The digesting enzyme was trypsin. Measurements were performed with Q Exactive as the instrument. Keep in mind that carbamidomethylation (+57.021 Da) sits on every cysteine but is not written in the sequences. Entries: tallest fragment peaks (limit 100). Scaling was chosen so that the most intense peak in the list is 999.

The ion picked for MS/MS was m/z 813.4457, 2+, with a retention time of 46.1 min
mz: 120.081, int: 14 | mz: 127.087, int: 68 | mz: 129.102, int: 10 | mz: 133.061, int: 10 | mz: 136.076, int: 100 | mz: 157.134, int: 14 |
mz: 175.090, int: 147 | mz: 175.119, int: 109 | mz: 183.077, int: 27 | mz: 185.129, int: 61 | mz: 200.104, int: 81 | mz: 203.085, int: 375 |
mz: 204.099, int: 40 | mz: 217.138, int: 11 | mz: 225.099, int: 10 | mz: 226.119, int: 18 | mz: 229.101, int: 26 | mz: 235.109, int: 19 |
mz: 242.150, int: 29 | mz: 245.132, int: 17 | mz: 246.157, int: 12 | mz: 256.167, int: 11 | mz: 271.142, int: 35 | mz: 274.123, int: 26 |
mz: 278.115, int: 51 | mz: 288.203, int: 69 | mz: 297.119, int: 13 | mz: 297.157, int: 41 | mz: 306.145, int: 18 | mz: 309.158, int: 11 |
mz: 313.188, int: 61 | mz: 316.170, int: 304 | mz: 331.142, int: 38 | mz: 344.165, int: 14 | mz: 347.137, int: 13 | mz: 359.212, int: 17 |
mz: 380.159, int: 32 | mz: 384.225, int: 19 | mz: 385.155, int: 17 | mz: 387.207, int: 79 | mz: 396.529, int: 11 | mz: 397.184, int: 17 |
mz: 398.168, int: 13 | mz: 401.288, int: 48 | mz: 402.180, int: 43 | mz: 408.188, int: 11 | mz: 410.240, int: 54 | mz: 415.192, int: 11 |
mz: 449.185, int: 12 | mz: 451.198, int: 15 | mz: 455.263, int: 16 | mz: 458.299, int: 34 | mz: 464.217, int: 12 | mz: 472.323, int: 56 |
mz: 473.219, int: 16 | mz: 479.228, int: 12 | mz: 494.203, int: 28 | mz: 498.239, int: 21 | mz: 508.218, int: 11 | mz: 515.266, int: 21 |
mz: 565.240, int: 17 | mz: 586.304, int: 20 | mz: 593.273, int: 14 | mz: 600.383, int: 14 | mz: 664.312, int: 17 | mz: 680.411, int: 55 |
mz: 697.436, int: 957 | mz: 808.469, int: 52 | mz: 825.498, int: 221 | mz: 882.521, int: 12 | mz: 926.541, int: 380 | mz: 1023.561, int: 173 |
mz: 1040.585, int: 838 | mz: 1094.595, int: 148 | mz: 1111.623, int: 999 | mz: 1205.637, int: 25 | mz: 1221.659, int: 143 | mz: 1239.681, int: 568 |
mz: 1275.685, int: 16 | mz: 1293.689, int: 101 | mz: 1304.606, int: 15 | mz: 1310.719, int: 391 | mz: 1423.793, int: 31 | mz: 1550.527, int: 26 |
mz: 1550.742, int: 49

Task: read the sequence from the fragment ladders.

The precursor has m/z 813.4457 and charge 2+, which gives a neutral mass of 1624.877 Da.

y ions in order from the C-terminus, measured from water plus a proton (19.018):
y1 175.119: +156.101 = R
y2 288.203: +113.084 = L/I
y3 401.288: +113.085 = L/I
y4 472.323: +71.035 = A
y5 600.383: +128.060 = Q
y6 697.436: +97.053 = P
y7 825.498: +128.062 = Q
y8 926.541: +101.043 = T
y9 1040.585: +114.044 = N
y10 1111.623: +71.038 = A
y11 1239.681: +128.058 = Q
y12 1310.719: +71.038 = A
y13 1423.793: +113.074 = L/I
Subtracting the last y ion from MH+: 202.09 = a gap, perhaps A + M, or T + T

The b series goes from the N-terminus, and its starting value is a proton (1.007):
b2 203.085: +202.078 = a gap, perhaps A + M, or D + S, or T + T
b3 316.170: +113.085 = L/I
b4 387.207: +71.037 = A
b5 515.266: +128.059 = Q
b6 586.304: +71.038 = A

From these steps alone: {202.078}LAQANTQPQALLR. Leu and Ile weigh the same, so both are written L.

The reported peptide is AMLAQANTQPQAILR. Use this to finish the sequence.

The gap of 202.078 is AM, calculated 202.078.
Peptide mass: 1624.872 Da (calculated).

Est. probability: 99%
What each peak is: internal LA-CO (157.134), a2+ (175.090), y1+ (175.119), internal LA (185.129), internal AQ (200.104), b2+ (203.085), internal ML-CO (217.138), internal QP (226.119), internal ML (245.132), internal AQA (271.142), y2+ (288.203), internal PQA (297.157), internal LAQ (313.188), b3+ (316.170), a4+ (359.212), internal LAQA (384.225), b4+ (387.207), y3+ (401.288), internal PQAI (410.240), internal QANT (415.192), y8-NH3++ (455.263), y4+ (472.323), b5-NH3+ (498.239), b5+ (515.266), b6+ (586.304), y5+ (600.383), y6-NH3+ (680.411), y6+ (697.436), y7-NH3+ (808.469), y7+ (825.498), y8+ (926.541), y9-NH3+ (1023.561), y9+ (1040.585), y10-NH3+ (1094.595), y10+ (1111.623), y11+ (1239.681), y12-NH3+ (1293.689), y12+ (1310.719), y13+ (1423.793)